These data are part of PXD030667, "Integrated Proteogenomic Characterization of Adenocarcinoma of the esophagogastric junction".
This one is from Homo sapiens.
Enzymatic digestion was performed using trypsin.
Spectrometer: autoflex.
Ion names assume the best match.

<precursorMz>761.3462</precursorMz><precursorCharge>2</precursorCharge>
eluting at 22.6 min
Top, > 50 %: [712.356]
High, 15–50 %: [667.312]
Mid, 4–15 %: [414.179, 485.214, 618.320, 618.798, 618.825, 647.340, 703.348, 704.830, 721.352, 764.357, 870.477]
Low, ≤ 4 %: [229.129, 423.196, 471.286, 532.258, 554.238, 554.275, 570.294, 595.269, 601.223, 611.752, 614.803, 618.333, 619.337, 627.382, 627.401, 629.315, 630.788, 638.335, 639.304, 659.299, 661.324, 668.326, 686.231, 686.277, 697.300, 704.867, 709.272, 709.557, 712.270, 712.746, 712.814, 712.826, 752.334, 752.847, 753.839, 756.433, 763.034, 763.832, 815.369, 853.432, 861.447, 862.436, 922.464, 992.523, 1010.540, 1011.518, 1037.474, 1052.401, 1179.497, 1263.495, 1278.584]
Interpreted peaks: 471.29 [y4], 627.40 [y5 +R], 756.43 [y6 +E], 870.48 [y8 +GG], 1037.47 [y9 +S(ph)], 618.80 [y12++ +GAA], 667.31 [y13++ +P], 414.18 [b5], 485.21 [b6 +A], 1010.54 [y10-H3PO4], 618.33 [y13-H3PO4++], 554.24 [b7-H3PO4], 639.30 [b14-H3PO4++], 712.36 [p-H3PO4++], 752.33 [p-H2O++]
Proposed sequence: MGPGAAS(ph)GGERPNLK
Estimated probability: 99%
Mods: phosphorylation on S7; Formula: C59H101N20O23PS; Calculated monoisotopic mass: 1520.6807 Da; Matched intensity: 52%; Cleavages seen: 8 of 14